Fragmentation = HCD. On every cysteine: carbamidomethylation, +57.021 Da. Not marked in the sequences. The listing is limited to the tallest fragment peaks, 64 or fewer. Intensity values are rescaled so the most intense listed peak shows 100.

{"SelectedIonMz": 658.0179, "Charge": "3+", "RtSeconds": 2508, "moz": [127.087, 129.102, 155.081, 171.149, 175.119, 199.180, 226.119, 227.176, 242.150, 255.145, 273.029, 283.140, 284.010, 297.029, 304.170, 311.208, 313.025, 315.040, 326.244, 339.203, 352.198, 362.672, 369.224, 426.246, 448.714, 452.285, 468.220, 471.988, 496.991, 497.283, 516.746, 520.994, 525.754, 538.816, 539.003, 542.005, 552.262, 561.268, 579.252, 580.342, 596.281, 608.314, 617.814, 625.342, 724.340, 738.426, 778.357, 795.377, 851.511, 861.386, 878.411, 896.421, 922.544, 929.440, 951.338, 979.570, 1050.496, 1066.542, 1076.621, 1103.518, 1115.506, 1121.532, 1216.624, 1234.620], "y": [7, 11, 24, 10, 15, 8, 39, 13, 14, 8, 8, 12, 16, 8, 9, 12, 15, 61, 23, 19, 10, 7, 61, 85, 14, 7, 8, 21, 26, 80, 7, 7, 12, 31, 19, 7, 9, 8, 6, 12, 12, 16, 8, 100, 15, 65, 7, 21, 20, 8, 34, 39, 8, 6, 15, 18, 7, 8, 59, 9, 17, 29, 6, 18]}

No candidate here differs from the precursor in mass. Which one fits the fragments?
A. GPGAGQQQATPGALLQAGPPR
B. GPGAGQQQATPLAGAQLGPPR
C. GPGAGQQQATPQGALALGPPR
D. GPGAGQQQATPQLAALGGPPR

Selected: A, GPGAGQQQATPGALLQAGPPR.

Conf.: near certain, 98%
Fragment matches:
127.09 a2+
155.08 b2+
175.12 y1+
199.18 int. LL-CO
226.12 int. PGA
227.18 int. LL
242.15 int. LQ
255.15 y2-NH3+
283.14 b4+
339.20 int. PGAL
352.20 y3-NH3+
369.22 y3+
426.25 y4+
452.29 int. PGALL
468.22 b6+
497.28 y5+
538.82 y11++
579.25 b7-NH3+
580.34 int. PGALLQ
596.28 b7+
608.31 y6-NH3+
625.34 y6+
724.34 b8+
738.43 y7+
795.38 b9+
851.51 y8+
878.41 b10-H2O+
896.42 b10+
922.54 y9+
979.57 y10+
1050.50 b12+
1076.62 y11+
1103.52 b13-H2O+
1121.53 b13+
1234.62 b14+